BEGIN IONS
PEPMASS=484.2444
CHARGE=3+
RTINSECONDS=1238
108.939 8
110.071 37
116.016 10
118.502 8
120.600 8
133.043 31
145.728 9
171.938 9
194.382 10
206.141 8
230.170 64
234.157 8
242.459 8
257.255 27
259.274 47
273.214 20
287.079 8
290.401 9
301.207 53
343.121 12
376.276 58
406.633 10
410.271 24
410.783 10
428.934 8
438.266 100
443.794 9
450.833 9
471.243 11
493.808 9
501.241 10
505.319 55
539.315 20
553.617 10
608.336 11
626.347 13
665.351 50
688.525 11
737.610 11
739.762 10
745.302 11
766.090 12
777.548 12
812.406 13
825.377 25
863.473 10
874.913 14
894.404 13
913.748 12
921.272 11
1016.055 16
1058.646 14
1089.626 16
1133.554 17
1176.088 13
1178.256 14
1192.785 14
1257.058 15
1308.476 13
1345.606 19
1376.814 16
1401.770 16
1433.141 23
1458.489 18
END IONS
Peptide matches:
  [TMT6plex]-AHTSC[Carbamidomethyl]C[Carbamidomethyl]EK[TMT6plex]	secure
Elemental formula: C53[13C]8H101N15[15N]2O19S2
Error: +0.2 ppm
Share of listed intensity explained: 48%
Precursor neutral mass: 1449.711 Da
Order not fixed by the main ion series: none
Explained peaks:
438.266 → b2
230.170 → intact tag
376.276 → y1
505.319 → y2
301.207 → b1
665.351 → y3
110.071 → imm. H
133.043 → imm. C(cam)
825.377 → y4
410.271 → a2
539.315 → b3
273.214 → a1
626.347 → b4
894.404 → y5-H2O
608.336 → b4-H2O

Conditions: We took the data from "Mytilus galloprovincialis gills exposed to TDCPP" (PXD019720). The sample was prepared from Mytilus galloprovincialis. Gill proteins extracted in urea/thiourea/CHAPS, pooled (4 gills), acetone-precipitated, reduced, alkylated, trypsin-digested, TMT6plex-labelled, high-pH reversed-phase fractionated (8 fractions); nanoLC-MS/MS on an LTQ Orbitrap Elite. Sample details: run type: fraction series; material: gills; mixed conditions: control, solvent control (acetone) and TDCPP 10 µg/L at 7 and 28 days; extract: high pH reversed-phase peptide fraction; fraction: fraction 6. Digestion was done with trypsin. The data come from LTQ Orbitrap Elite.